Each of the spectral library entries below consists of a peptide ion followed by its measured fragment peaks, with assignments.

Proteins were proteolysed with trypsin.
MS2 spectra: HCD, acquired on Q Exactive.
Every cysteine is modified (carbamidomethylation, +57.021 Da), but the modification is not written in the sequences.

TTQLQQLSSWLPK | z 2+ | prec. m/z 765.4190
980.62 <100>
244.16 <71> "y2"
791.44 <67>
227.17 <52>
120.08 <47>
904.52 <42>
543.32 <39> "y4"
1062.59 <38>
644.37 <37>
175.12 <37>
263.07 <35>
173.13 <32>
1191.63 <32>
717.39 <31> "y6"
1086.59 <31> "y9"
1094.67 <30>
199.18 <29>
201.12 <27>
313.15 <25> "b3-H2O"
973.97 <25>
1304.72 <23>
958.53 <23> "y8"
830.47 <20> "y7"
288.20 <20>
331.16 <19> "b3"
975.56 <19>
1199.68 <18> "y10"
183.15 <18>
364.12 <18>
642.43 <17>
549.19 <15>
357.25 <15> "y3"
770.49 <15>
442.27 <15>
1165.71 <15>
728.33 <15>
147.11 <15> "y1"
444.24 <15> "b4"
1015.56 <14>
514.28 <14>
P(correct): 99%